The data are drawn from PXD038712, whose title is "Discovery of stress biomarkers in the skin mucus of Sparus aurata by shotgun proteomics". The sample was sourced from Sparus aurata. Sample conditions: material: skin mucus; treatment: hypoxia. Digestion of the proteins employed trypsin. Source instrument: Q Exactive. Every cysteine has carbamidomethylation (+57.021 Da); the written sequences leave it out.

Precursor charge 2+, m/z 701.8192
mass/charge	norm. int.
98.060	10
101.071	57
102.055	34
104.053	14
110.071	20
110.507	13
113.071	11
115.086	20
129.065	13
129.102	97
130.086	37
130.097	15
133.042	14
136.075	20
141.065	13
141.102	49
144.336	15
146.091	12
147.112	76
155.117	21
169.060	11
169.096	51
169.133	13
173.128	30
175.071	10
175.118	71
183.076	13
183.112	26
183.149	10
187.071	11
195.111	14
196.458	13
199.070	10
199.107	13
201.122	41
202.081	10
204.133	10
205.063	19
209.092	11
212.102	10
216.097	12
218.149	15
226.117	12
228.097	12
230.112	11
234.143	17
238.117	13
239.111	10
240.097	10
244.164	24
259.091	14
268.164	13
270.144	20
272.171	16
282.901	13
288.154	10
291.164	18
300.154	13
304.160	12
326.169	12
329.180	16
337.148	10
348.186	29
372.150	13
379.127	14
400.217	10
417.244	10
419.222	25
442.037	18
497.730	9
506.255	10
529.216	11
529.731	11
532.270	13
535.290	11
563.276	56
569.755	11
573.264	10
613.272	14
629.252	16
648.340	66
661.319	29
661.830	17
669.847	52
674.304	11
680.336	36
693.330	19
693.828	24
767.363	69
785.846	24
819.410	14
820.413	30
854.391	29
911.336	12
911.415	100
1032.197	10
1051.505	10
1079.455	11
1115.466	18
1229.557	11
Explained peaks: {"104.05": "imm M", "129.10": "y1-H2O", "130.09": "y1-NH3", "147.11": "y1", "173.13": "a2", "183.11": "b2-H2O", "201.12": "b2", "202.08": "int. GSG", "216.10": "int. GSA", "234.14": "y2", "270.14": "b3-H2O", "288.15": "b3", "291.16": "y3", "348.19": "y4", "379.13": "int. SSGM(ox)", "419.22": "y5", "497.73": "y12-CH4SO²⁺", "506.26": "y6", "529.73": "y12²⁺", "563.28": "y7", "767.36": "y9", "854.39": "y10", "911.42": "y11", "1115.47": "y13"}
Putative peptide: LSSGM(ox)GSGFGSAGGSK
Certainty: near certain
Could also be: none in contention
Formula: C56H91N17O23S; Matched intensity: 36%; Protein: Keratin 18b (LOC115584132, A0A671XAV3); Residues: 63-78; Species: Sparus aurata; Precursor neutral mass: 1401.624 Da; Residues whose order the peaks leave open: L1-S2, G8-F9